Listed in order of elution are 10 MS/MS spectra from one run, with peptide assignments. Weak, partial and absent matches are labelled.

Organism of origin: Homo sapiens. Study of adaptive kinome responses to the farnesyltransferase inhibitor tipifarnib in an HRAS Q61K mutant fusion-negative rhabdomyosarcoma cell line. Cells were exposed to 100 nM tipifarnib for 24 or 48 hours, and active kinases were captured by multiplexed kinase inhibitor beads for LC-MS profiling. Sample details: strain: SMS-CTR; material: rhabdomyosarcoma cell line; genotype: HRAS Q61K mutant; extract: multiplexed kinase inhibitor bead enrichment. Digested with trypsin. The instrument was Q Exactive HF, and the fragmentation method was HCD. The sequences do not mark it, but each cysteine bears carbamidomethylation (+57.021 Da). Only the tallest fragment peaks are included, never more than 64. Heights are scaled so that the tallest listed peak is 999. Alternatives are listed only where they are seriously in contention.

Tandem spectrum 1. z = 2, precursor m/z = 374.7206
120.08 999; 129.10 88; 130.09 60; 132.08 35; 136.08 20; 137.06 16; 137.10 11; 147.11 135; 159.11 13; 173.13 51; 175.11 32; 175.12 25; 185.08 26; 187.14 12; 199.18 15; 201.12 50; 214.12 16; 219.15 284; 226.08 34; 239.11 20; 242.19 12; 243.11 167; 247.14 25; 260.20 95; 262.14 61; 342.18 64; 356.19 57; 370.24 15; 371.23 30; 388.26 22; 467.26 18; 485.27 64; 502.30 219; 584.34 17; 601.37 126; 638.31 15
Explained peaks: [(147.11, "y_1+"), (260.20, "y_2+"), (388.26, "y_4+"), (502.30, "y_5+"), (247.14, "b_2+"), (129.10, "y_1-H2O+"), (130.09, "y_1-NH3+"), (242.19, "y_2-H2O+"), (370.24, "y_4-H2O+"), (371.23, "y_4-NH3+"), (485.27, "y_5-NH3+"), (219.15, "a_2+"), (243.11, "internal-NGA"), (356.19, "internal-NGAL"), (120.08, "imm. F")]
Proposed peptide: VFNGALK
Probability correct: 0.85
Alternatives: FVNGALK, 0.10
The order of two neighbouring residues is in doubt.
PTMs: none | Elemental formula: C35H57N9O9 | Bonds covered: 4 of 6 | Taxon: Homo sapiens | Precursor neutral mass: 747.427 Da

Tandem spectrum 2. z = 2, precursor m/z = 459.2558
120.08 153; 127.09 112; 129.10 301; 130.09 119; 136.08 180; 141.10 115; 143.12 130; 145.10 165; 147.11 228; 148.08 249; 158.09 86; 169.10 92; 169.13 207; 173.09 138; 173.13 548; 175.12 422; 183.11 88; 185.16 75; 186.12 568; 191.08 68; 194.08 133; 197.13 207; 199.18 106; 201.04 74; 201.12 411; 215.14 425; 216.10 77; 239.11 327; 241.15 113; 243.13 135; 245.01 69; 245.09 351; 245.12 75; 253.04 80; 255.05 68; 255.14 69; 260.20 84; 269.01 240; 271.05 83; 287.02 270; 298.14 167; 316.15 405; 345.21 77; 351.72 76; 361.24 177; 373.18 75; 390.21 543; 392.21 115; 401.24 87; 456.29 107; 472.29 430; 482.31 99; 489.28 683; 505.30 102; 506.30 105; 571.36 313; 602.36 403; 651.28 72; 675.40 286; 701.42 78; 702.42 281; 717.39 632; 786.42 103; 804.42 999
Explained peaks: [(175.12, "y_1+"), (390.21, "y_4+"), (489.28, "y_5+"), (602.36, "y_6+"), (717.39, "y_7+"), (804.42, "y_8+"), (201.12, "b_2+"), (316.15, "b_3+"), (158.09, "y_1-NH3+"), (245.12, "y_2-NH3+"), (373.18, "y_4-NH3+"), (786.42, "y_8-H2O+"), (183.11, "b_2-H2O+"), (298.14, "b_3-H2O+"), (173.13, "a_2+"), (216.10, "internal-GAS")]
Proposed peptide: ISDIVGASR
Probability correct: 0.99
Alternatives: none
PTMs: none | Elemental formula: C38H68N12O14 | Bonds covered: 6 of 8 | Taxon: Homo sapiens | Precursor neutral mass: 916.497 Da

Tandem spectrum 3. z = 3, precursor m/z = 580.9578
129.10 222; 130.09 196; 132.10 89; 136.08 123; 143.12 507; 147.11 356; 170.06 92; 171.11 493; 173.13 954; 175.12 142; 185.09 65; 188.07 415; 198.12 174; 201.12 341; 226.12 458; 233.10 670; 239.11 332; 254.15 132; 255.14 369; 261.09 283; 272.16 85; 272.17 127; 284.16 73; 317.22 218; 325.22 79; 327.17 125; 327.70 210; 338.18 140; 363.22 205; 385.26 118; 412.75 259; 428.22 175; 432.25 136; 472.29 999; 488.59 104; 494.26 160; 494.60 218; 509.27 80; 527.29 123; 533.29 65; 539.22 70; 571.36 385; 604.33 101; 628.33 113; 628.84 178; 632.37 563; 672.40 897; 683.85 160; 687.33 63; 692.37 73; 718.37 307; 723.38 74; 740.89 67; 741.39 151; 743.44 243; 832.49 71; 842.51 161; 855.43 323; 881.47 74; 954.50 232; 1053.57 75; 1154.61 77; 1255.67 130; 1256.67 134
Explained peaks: [(147.11, "y_1+"), (317.22, "y_3+"), (533.29, "y_5+"), (604.33, "y_6+"), (718.37, "y_7+"), (855.43, "y_8+"), (428.22, "y_8++"), (954.50, "y_9+"), (1053.57, "y_10+"), (527.29, "y_10++"), (1154.61, "y_11+"), (1255.67, "y_12+"), (628.33, "y_12++"), (692.37, "y_13++"), (740.89, "y_14++"), (494.26, "y_14+++"), (261.09, "b_2+"), (129.10, "y_1-H2O+"), (130.09, "y_1-NH3+"), (683.85, "y_13-NH3++"), (233.10, "a_2+"), (327.17, "internal-PQT"), (494.60, "y_14+++ isotope"), (1256.67, "y_12+ isotope")]
Proposed peptide: MEPQTTVVHNATDGIK
Probability correct: 0.99
Alternatives: none
PTMs: none | Elemental formula: C73H121N21O26S | Bonds covered: 12 of 15 | Taxon: Homo sapiens | Precursor neutral mass: 1739.852 Da

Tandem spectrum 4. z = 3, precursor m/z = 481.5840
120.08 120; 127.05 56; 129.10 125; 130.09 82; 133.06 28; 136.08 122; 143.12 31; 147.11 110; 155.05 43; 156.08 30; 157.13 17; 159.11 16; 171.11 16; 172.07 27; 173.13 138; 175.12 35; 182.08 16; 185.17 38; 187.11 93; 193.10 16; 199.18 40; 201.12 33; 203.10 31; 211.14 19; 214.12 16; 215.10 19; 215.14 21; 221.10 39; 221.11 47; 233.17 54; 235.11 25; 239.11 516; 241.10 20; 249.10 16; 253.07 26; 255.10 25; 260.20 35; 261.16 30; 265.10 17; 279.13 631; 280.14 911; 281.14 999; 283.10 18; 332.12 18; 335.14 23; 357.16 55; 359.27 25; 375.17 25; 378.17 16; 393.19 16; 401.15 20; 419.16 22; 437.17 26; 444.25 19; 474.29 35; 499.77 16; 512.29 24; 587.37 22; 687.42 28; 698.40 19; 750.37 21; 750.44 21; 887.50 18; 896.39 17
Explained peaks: [(147.11, "y_1+"), (260.20, "y_2+"), (359.27, "y_3+"), (474.29, "y_4+"), (587.37, "y_5+"), (750.44, "y_6+"), (887.50, "y_7+"), (444.25, "y_7++"), (172.07, "b_2+"), (129.10, "y_1-H2O+"), (130.09, "y_1-NH3+"), (499.77, "y_8-NH3++"), (155.05, "b_2-NH3+"), (283.10, "b_3-NH3+"), (136.08, "imm. Y")]
Proposed peptide: GNQQQHYLDVIK
Probability correct: 0.90
Alternatives: none
PTMs: none | Elemental formula: C63H99N19O20 | Bonds covered: 8 of 11 | Taxon: Homo sapiens | Precursor neutral mass: 1441.730 Da

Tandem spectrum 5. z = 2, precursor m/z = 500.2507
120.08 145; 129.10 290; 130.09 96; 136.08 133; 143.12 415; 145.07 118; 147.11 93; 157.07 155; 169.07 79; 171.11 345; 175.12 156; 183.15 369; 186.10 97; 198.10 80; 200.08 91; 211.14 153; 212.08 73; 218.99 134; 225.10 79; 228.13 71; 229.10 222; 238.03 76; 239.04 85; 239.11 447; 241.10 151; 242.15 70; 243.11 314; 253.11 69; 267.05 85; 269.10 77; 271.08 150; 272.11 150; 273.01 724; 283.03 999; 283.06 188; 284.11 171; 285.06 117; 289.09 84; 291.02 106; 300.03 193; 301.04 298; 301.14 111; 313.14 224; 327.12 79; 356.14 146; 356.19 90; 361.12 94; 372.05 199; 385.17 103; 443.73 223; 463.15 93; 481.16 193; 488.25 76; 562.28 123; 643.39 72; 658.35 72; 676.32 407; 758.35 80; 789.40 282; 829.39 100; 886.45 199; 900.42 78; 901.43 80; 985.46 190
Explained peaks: [(243.11, "y_2+"), (356.19, "y_3+"), (758.35, "y_6+"), (829.39, "y_7+"), (900.42, "y_8+"), (171.11, "b_2+"), (242.15, "b_3+"), (225.10, "y_2-H2O+"), (143.12, "a_2+"), (901.43, "y_8+ isotope")]
Proposed peptide: VAACELLHS
Probability correct: 0.80
Alternatives: none
Precursor neutral mass: 998.487 Da

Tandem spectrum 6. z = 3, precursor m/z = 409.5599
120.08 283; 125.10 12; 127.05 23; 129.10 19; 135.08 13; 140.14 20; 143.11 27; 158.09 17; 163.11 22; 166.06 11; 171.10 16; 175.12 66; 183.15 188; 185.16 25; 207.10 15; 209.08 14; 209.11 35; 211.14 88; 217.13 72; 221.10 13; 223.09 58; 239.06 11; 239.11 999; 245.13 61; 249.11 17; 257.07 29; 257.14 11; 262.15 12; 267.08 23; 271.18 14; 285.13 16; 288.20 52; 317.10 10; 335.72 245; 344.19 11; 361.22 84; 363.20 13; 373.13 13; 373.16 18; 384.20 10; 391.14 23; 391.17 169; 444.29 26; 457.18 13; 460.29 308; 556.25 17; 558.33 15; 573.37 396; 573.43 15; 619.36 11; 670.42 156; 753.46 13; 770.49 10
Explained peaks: [(175.12, "y_1+"), (288.20, "y_2+"), (444.29, "y_4+"), (558.33, "y_5+"), (770.49, "y_7+"), (457.18, "b_4+"), (556.25, "b_5+"), (158.09, "y_1-NH3+"), (271.18, "y_2-NH3+"), (753.46, "y_7-NH3+"), (120.08, "imm. F")]
Proposed peptide: GDFHVINGVLR
Probability correct: 0.90
Alternatives: none
PTMs: none | Elemental formula: C55H87N17O15 | Bonds covered: 6 of 10 | Taxon: Homo sapiens | Precursor neutral mass: 1225.658 Da

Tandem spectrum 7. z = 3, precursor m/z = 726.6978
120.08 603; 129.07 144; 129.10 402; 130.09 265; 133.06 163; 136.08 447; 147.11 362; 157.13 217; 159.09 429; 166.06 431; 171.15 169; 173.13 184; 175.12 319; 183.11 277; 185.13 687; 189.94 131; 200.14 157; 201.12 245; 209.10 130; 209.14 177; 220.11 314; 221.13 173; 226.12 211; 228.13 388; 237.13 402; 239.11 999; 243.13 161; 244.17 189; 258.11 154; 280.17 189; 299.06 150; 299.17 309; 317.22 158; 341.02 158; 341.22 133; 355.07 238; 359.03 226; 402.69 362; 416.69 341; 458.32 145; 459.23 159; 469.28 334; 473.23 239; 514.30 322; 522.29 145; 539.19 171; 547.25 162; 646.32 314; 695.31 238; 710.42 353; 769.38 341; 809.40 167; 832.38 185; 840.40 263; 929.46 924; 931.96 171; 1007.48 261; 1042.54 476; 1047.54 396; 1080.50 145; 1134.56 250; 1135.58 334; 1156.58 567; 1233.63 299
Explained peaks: [(147.11, "y_1+"), (522.29, "y_4+"), (1047.54, "y_9+"), (1134.56, "y_10+"), (1233.63, "y_11+"), (237.13, "b_2+"), (695.31, "b_6+"), (416.69, "b_7++"), (473.23, "b_8++"), (129.10, "y_1-H2O+"), (130.09, "y_1-NH3+"), (1007.48, "b_18-H2O++"), (209.14, "a_2+"), (120.08, "imm. F")]
Proposed peptide: VHSENQHLVSPEALDFLDK
Probability correct: 0.90
Alternatives: none
PTMs: none | Elemental formula: C96H148N26O32 | Bonds covered: 8 of 18 | Precursor neutral mass: 2177.072 Da

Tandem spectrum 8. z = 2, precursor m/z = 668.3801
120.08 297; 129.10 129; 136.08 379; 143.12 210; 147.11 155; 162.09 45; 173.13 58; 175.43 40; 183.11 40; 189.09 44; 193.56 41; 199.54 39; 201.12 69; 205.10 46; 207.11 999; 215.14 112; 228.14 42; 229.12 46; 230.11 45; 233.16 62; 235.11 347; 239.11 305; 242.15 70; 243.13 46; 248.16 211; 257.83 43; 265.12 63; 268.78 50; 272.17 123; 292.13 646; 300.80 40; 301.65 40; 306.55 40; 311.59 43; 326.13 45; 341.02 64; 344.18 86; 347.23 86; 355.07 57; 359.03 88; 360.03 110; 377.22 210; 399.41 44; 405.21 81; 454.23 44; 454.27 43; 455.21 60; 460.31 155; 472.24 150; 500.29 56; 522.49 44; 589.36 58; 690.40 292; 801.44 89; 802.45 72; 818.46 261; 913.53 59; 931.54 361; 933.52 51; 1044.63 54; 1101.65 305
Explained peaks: [(147.11, "y_1+"), (248.16, "y_2+"), (347.23, "y_3+"), (460.31, "y_4+"), (589.36, "y_5+"), (690.40, "y_6+"), (818.46, "y_7+"), (931.54, "y_8+"), (1044.63, "y_9+"), (1101.65, "y_10+"), (235.11, "b_2+"), (292.13, "b_3+"), (405.21, "b_4+"), (129.10, "y_1-H2O+"), (801.44, "y_7-NH3+"), (913.53, "y_8-H2O+"), (500.29, "b_5-H2O+"), (207.11, "a_2+"), (377.22, "a_4+"), (173.13, "internal-VT-CO"), (201.12, "internal-VT"), (205.10, "internal-FG"), (215.14, "internal-EL-CO"), (230.11, "internal-QT"), (242.15, "internal-LQ"), (243.13, "internal-EL"), (344.18, "internal-TEL"), (472.24, "internal-LQTE"), (120.08, "imm. F")]
Proposed peptide: SFGILQTELVTK
Probability correct: 0.99
Alternatives: none
PTMs: none | Elemental formula: C61H102N14O19 | Bonds covered: 10 of 11 | Taxon: Homo sapiens | Precursor neutral mass: 1334.746 Da

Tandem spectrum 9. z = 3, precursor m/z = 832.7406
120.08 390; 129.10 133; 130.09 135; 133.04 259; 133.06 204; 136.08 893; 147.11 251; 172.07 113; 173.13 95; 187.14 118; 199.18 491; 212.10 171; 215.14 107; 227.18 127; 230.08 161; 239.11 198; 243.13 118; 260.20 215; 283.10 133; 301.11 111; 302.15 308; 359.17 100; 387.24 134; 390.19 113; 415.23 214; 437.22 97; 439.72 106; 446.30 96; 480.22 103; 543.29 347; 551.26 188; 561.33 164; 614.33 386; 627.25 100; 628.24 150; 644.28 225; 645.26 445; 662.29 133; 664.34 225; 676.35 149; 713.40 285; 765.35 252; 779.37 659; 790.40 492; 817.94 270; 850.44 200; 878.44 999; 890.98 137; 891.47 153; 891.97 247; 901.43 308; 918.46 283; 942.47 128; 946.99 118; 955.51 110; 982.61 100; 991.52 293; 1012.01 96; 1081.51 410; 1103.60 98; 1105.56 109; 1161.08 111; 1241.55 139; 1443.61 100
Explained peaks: [(147.11, "y_1+"), (260.20, "y_2+"), (446.30, "y_4+"), (561.33, "y_5+"), (676.35, "y_6+"), (790.40, "y_7+"), (918.46, "y_8+"), (1081.51, "y_9+"), (1241.55, "y_10+"), (1443.61, "y_12+"), (227.18, "b_2+"), (129.10, "y_1-H2O+"), (130.09, "y_1-NH3+"), (215.14, "y_4-NH3++"), (901.43, "y_8-NH3+"), (199.18, "a_2+"), (302.15, "internal-PGF"), (415.23, "internal-LPGF"), (543.29, "internal-PGFLQ"), (614.33, "internal-PGFLQA"), (120.08, "imm. F"), (133.04, "imm. C(cam)"), (136.08, "imm. Y")]
Proposed peptide: LLPGFLQAVNDSCYQNDDSVLK
Probability correct: 0.99
Alternatives: none
PTMs: only the fixed ones | Elemental formula: C109H170N28O37S | Bonds covered: 11 of 21 | Taxon: Homo sapiens | Precursor neutral mass: 2495.200 Da

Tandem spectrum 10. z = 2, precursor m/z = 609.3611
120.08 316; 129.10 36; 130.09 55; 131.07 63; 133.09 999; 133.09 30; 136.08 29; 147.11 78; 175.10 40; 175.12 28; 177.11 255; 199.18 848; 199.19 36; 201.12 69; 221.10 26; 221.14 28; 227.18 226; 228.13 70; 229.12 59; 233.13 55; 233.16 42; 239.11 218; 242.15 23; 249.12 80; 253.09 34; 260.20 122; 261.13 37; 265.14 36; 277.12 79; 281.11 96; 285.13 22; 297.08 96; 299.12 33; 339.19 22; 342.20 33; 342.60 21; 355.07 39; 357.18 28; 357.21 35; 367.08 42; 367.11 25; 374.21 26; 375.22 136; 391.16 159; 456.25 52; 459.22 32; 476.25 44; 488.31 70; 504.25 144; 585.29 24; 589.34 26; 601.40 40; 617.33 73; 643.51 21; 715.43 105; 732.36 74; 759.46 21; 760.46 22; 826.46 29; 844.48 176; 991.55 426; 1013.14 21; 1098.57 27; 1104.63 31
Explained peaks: [(147.11, "y_1+"), (260.20, "y_2+"), (375.22, "y_3+"), (488.31, "y_4+"), (601.40, "y_5+"), (715.43, "y_6+"), (844.48, "y_7+"), (991.55, "y_8+"), (1104.63, "y_9+"), (227.18, "b_2+"), (617.33, "b_5+"), (129.10, "y_1-H2O+"), (130.09, "y_1-NH3+"), (357.21, "y_3-H2O+"), (199.18, "a_2+"), (589.34, "a_5+"), (201.12, "internal-ID-CO"), (228.13, "internal-NL"), (229.12, "internal-ID"), (249.12, "internal-FE-CO"), (277.12, "internal-FE"), (342.20, "internal-LID"), (357.18, "internal-ENL"), (391.16, "internal-FEN"), (456.25, "internal-NLID"), (504.25, "internal-IFEN"), (120.08, "imm. F")]
Proposed peptide: LIFENLIDLK
Probability correct: 0.99
Alternatives: none
PTMs: none | Elemental formula: C58H96N12O16 | Bonds covered: 9 of 9 | Taxon: Homo sapiens | Precursor neutral mass: 1216.708 Da